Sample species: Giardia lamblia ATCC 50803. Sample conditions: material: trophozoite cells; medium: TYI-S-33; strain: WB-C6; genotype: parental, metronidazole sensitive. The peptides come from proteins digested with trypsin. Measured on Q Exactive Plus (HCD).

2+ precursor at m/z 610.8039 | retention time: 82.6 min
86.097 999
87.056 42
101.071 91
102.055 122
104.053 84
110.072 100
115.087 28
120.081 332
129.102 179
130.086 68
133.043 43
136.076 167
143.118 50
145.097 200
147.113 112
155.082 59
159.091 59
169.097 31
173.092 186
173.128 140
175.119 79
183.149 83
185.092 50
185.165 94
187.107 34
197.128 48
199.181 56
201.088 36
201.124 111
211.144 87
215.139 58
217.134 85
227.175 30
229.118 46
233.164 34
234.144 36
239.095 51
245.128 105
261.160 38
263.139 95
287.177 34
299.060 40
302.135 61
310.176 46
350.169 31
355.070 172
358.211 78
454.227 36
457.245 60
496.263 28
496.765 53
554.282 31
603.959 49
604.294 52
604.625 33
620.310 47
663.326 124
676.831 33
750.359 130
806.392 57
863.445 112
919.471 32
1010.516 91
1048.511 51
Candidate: TAEIWYFYK - secure, 99%
Chemical formula: C62H81N11O15 | Calculated monoisotopic mass: 1219.5914 Da | Precursor error: +1.5 ppm | Bonds covered: 7 of 8 | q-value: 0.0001 | From protein: Uncharacterized protein (GL50803_003951, A8BAV5) | Protein positions: 189-197 | Protein's organism: Giardia intestinalis | Order not shown by the fragments: T1-A2
Interpreted peaks: 86.097 (immonium L/I) | 102.055 (immonium E) | 120.081 (immonium F) | 129.102 (y1-H2O) | 130.086 (y1-NH3) | 136.076 (immonium Y) | 145.097 (a2) | 147.113 (y1) | 155.082 (b2-H2O) | 159.091 (immonium W) | 173.092 (b2) | 201.088 (internal-AE) | 302.135 (b3) | 310.176 (y2) | 457.245 (y3) | 620.310 (y4) | 806.392 (y5) | 919.471 (y6) | 1048.511 (y7)